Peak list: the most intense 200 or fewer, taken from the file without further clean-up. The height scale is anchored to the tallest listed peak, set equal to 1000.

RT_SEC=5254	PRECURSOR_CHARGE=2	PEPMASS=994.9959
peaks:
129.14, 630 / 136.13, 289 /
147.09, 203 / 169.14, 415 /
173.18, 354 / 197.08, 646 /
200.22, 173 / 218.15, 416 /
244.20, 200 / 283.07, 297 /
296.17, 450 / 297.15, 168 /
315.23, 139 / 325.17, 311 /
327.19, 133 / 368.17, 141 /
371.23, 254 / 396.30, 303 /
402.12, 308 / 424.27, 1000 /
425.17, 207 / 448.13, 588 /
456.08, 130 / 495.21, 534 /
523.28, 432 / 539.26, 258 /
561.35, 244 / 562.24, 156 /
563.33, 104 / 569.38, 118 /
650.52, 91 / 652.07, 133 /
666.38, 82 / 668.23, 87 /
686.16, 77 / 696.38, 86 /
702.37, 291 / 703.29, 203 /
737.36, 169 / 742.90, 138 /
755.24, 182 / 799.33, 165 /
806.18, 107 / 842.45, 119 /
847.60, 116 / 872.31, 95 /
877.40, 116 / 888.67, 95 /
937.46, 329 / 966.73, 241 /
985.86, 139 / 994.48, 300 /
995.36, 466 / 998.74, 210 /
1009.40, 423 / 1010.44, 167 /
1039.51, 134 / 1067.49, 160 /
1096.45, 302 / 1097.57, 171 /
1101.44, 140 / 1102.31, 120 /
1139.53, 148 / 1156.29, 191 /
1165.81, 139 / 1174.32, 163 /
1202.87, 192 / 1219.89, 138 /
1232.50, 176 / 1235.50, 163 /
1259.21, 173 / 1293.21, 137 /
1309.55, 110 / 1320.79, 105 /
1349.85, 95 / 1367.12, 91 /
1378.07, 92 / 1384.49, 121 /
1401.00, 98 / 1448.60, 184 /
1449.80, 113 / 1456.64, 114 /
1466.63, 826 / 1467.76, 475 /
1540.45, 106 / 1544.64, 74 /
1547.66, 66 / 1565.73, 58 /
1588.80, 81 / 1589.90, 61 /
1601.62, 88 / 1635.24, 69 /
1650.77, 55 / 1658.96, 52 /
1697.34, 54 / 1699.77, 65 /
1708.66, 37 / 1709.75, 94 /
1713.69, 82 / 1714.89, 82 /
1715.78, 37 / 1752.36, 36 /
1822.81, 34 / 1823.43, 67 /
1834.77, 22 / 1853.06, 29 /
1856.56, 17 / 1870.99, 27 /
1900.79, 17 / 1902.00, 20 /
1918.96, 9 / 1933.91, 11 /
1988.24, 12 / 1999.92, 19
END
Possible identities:
- AGVPVVPGTDSPISC(+47.98)LTEAK (prob. 0.85)
Formula: C84H141N21O32S; Theoretical neutral mass: 1987.9772 Da; Cleavages seen: 10 of 19; From protein: Pyruvate carboxylase (LOC108715122, A0A1L8GCZ4); Measured neutral mass: 1987.977 Da; Residues whose order the peaks leave open: A1-P4, P7-D10, P12-I13, S14-C15, T17-E18
Marked peaks: 147.09 y1 | 218.15 y2 | 448.13 y4 | 561.35 y5 | 799.33 y7 | 1009.40 y9 | 1096.45 y10 | 1466.63 y14 | 1565.73 y15 | 325.17 b4 | 424.27 b5 | 523.28 b6 | 1448.60 y14-H2O | 1547.66 y15-H2O | 1900.79 y19-NH3 | 396.30 a5 | 495.21 a6 | 129.14 b2 or y1-H2O | 200.22 a3 or y2-H2O | 985.86 precursor-H2O++ | 425.17 b5 isotope | 1010.44 y9 isotope | 1097.57 y10 isotope | 1449.80 y14-H2O isotope | 1467.76 y14 isotope

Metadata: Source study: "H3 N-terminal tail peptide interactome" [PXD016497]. The biological source of the sample is Xenopus laevis. The sample: material: egg extract; extract: biotinylated H3.3 N-terminal tail peptide pull-down, streptavidin beads. Enzymatic digestion was performed using trypsin. Measured on Orbitrap Fusion (HCD). Fragment masses are of low resolution, good to about 0.5 m/z.